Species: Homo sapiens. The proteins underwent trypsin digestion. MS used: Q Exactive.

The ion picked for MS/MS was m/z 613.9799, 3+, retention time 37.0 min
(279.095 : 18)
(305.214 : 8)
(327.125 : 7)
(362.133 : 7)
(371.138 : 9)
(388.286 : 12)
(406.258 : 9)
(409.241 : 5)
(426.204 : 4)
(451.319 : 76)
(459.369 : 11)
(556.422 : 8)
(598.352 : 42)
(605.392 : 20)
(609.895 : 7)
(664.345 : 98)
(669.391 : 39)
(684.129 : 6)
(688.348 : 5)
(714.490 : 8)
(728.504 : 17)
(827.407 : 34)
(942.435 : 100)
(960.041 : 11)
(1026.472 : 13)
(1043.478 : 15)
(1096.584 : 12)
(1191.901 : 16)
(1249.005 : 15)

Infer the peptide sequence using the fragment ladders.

A precursor at m/z 613.9799 with charge 3+ means a neutral mass of 1838.918 Da.

y-ion series, C-terminus onward, starting at 19.018 (water plus a proton):
y1 451.319: +432.301 = K(+304.21)
y2 598.352: +147.033 = M(+15.99)
y3 669.391: +71.039 = A
The last y ion falls 1170.53 short of MH+, which corresponds to a stretch of undetermined residues

Starting from a proton (1.007), the b series reads from the N-terminus:
b1 406.258: +405.251 = T with the terminal +304.21
b3 664.345: +258.087 = maybe E + E
b4 827.407: +163.062 = Y
b5 942.435: +115.028 = D
b6 1043.478: +101.043 = T

Across the two ladders, b 1043.478 to the complement of y 669.391: 128.06 = Q

Reading, N- to C-terminus: [TMTpro]-T[258.087]YDTQAM[Oxidation]K[TMTpro] (unresolved stretches are given as masses).

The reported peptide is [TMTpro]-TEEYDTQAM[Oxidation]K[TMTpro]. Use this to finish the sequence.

EE weighs 258.085, for the gap of 258.087.
Its calculated mass is 1838.922 Da, and the precursor gives 1838.918.

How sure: 99%
Assignments:
- 451.319: y(1)
- 598.352: y(2)
- 669.391: y(3)
- 406.258: b(1)
- 664.345: b(3)
- 827.407: b(4)
- 942.435: b(5)
- 1043.478: b(6)
- 605.392: y(3)-CH4SO
- 279.095: internal YD
- 305.214: intact tag